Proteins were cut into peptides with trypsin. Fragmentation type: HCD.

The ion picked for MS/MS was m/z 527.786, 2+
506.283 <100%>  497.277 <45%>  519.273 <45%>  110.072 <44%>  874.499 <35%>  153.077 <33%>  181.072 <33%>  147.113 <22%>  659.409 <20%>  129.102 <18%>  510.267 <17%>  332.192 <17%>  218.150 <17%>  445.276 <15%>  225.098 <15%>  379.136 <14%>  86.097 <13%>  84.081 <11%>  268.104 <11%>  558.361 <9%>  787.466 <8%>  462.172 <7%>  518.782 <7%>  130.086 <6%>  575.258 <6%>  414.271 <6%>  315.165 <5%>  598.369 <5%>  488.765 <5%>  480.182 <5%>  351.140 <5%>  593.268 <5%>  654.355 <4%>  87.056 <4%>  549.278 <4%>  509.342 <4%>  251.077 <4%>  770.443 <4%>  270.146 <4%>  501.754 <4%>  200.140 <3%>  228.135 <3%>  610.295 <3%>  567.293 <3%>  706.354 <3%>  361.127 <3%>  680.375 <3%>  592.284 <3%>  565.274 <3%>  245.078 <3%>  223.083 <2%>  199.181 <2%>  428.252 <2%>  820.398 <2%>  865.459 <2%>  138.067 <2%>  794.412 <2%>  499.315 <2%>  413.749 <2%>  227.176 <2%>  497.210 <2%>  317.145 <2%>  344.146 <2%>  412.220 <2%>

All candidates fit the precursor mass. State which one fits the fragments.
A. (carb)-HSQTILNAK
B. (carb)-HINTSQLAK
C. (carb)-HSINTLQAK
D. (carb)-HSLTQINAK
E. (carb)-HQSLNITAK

A

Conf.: firm, 99%
Marked peaks: imm K-NH3 (84.081) | imm L/I (86.097) | imm N (87.056) | imm H (110.072) | y1-H2O (129.102) | y1-NH3 (130.086) | y1 (147.113) | a1 (153.077) | b1 (181.072) | internal IL-CO (199.181) | y2-H2O (200.140) | y2 (218.150) | internal IL (227.176) | internal LN (228.135) | b2 (268.104) | y3-NH3 (315.165) | internal SQT (317.145) | y3 (332.192) | b3-NH3 (379.136) | y4-NH3 (428.252) | y4 (445.276) | b4-NH3 (480.182) | b4 (497.210) | prec-H2O^2+ (518.782) | prec-NH3^2+ (519.273) | y5 (558.361) | b5-H2O (592.284) | b5-NH3 (593.268) | b5 (610.295) | y6 (659.409) | b6-NH3 (706.354) | y7-NH3 (770.443) | y7 (787.466) | b7-NH3 (820.398) | y8 (874.499)